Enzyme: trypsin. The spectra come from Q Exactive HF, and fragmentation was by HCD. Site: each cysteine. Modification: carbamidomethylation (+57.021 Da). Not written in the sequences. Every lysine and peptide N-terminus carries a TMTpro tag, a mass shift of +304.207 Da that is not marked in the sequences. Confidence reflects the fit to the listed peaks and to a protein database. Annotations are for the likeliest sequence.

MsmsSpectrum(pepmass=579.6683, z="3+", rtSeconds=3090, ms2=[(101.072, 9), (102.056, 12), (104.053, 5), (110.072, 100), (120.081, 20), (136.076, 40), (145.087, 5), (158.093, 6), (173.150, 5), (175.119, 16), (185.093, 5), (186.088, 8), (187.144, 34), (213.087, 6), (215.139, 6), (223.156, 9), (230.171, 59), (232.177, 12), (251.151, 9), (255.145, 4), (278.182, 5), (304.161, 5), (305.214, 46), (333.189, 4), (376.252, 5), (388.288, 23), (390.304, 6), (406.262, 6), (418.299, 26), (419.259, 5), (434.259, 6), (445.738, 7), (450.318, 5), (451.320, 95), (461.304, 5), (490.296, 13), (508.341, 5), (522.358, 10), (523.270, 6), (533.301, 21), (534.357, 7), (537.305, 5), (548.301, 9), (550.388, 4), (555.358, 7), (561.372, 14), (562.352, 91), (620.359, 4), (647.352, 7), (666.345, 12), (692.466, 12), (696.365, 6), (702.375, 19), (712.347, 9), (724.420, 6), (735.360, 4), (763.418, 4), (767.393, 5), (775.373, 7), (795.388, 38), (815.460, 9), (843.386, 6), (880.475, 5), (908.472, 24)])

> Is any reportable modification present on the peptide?
No.

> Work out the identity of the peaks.
101.072	imm Q
102.056	imm E
104.053	imm M
110.072	imm H
305.214	intact tag
406.262	b1+
451.320	y1+
523.270	b6++
537.305	b2+
561.372	y2-H2O+
562.352	y2-NH3+
666.345	b3+
692.466	y3+
767.393	a4+
795.388	b4+
880.475	a5+
908.472	b5+

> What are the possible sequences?
  TMEELHIQK: 0.99

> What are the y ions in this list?
y1 and y3.

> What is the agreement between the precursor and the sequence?
The calculated m/z is 579.6669, so the error is +2.5 ppm.